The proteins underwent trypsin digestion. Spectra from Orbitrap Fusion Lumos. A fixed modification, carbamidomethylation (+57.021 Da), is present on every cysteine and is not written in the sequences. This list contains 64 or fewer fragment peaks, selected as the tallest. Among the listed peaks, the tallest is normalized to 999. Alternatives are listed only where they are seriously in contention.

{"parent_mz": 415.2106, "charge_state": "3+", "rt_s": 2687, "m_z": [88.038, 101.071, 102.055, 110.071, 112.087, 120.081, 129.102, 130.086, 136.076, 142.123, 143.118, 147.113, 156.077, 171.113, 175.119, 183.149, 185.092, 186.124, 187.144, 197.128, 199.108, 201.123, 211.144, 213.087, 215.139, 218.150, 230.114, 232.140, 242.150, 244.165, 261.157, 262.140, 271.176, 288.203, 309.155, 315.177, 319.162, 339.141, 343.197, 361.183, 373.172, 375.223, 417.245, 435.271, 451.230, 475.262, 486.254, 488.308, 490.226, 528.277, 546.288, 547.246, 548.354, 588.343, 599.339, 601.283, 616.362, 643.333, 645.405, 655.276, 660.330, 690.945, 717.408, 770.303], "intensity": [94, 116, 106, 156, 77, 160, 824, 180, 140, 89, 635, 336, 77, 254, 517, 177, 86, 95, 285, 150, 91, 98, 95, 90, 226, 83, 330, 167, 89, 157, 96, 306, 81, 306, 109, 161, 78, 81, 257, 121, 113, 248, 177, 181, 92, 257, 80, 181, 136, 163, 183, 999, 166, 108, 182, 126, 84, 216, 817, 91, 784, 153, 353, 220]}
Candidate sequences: {"KEDIDPEEIR": 0.90}
Modified residues: none
Molecular formula: C52H86N14O21
Explained intensity: 15%
Backbone bonds with an ion: 7 of 9
Order not fixed by the main ion series: K1-D3
Assignments:
m/z 88.038: D immonium
m/z 102.055: E immonium
m/z 112.087: R-NH3 immonium
m/z 175.119: y1
m/z 271.176: y2-NH3
m/z 288.203: y2
m/z 373.172: b3
m/z 417.245: y3
m/z 486.254: b4
m/z 528.277: y4-H2O
m/z 546.288: y4
m/z 601.283: b5
Likely also present: GILGEEGR/2 at m/z 415.72, with b2 171.113, y2 232.140, y3 361.183, y4 490.226, y5 547.246, y6 660.330